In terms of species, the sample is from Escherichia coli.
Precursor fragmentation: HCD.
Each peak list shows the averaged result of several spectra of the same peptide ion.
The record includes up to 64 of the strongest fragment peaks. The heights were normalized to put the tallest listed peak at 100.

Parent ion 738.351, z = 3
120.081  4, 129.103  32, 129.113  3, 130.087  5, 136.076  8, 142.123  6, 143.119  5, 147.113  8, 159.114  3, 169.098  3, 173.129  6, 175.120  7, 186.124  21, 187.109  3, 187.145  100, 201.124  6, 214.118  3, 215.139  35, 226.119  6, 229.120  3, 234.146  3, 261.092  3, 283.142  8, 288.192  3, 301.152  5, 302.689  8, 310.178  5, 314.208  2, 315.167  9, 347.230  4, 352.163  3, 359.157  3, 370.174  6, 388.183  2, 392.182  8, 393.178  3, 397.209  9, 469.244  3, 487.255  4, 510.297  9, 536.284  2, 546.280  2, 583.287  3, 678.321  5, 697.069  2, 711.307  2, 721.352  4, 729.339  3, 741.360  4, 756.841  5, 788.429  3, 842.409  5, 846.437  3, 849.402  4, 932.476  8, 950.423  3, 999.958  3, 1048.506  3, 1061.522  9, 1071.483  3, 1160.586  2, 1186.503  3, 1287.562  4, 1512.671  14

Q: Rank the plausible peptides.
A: TIVSDGKPQTDNDTGM[+43.0058]ISYK 99%

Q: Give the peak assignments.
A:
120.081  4 unassigned, 129.103  32 y1-H2O, 129.113  3 unassigned, 130.087  5 y1-NH3, 136.076  8 imm. Y, 142.123  6 unassigned, 143.119  5 unassigned, 147.113  8 y1, 159.114  3 int(VS-CO), 169.098  3 int(VS-H2O), 173.129  6 int(IS-CO), 175.120  7 unassigned, 186.124  21 int(GK), 187.109  3 int(VS), 187.145  100 a2, 201.124  6 int(IS), 214.118  3 unassigned, 215.139  35 b2, 226.119  6 int(PQ), 229.120  3 unassigned, 234.146  3 unassigned, 261.092  3 unassigned, 283.142  8 unassigned, 288.192  3 unassigned, 301.152  5 int(DGK), 302.689  8 unassigned, 310.178  5 y2, 314.208  2 b3, 315.167  9 unassigned, 347.230  4 unassigned, 352.163  3 unassigned, 359.157  3 int(VSDG), 370.174  6 unassigned, 388.183  2 int(SDGK), 392.182  8 unassigned, 393.178  3 unassigned, 397.209  9 y3, 469.244  3 unassigned, 487.255  4 unassigned, 510.297  9 y4, 536.284  2 unassigned, 546.280  2 unassigned, 583.287  3 unassigned, 678.321  5 unassigned, 697.069  2 unassigned, 711.307  2 unassigned, 721.352  4 unassigned, 729.339  3 unassigned, 741.360  4 y6, 756.841  5 y13 2+, 788.429  3 unassigned, 842.409  5 y7, 846.437  3 unassigned, 849.402  4 y15 2+, 932.476  8 unassigned, 950.423  3 y17 2+, 999.958  3 y18 2+, 1048.506  3 unassigned, 1061.522  9 unassigned, 1071.483  3 y9, 1160.586  2 unassigned, 1186.503  3 y10, 1287.562  4 y11, 1512.671  14 y13

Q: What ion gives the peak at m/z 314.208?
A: Identity of m/z 314.208: b3 - the first 3 residues (TIV), charge 1+.

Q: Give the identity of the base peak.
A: The ion a2 gives the peak at m/z 187.145; it corresponds to the first 2 residues (TI), charge 1+, minus CO.

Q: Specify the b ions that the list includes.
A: b2 and b3.

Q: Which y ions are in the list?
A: y1, y2, y3, y4, y6, y7, y9, y10, y11, y13, y15, y17 and y18.